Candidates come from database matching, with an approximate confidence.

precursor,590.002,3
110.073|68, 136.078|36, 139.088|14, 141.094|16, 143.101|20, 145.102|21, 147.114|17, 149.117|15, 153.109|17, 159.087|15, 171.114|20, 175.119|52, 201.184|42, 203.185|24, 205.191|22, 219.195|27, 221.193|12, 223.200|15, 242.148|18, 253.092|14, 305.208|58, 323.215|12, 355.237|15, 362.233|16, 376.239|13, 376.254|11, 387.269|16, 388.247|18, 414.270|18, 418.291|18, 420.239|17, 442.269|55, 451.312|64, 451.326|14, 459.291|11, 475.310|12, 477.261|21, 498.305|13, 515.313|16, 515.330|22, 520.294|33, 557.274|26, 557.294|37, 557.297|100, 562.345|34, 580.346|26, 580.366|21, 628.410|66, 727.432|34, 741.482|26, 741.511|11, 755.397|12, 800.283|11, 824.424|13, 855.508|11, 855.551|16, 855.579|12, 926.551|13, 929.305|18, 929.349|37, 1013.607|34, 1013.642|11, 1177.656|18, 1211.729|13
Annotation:
110.073  imm. H
175.119  y1
387.269  y3
414.270  a1
442.269  b1
498.305  y4-NH3
515.330  y4
557.297  b2
628.410  y5
755.397  b4
824.424  b5-H2O
855.551  y7
1013.607  y9
Rank 1: (itraq8)-HDPTSANLLQLVR
Probability correct: 0.99
Other possibilities: nothing close
Modifications: an iTRAQ 8-plex tag on the N-terminus | Monoisotopic mass: 1766.9946 Da | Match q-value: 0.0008 | Protein match: Serine/threonine-protein kinase (PRKD2, A0ABI7YFL4) | Protein positions: 98-110 | Organism: Felis catus | Observed mass: 1766.984 Da | Residues the ladder does not order: P3-T4, S5-A6, N7-L8, L11-V12

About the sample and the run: The sample material stems from Felis catus. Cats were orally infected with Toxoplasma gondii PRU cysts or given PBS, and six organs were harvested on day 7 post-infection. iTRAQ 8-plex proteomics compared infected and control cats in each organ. Sample conditions: time: 7 days post-infection. Enzyme used for proteolysis: trypsin. What were the spectra measured on? TripleTOF 5600.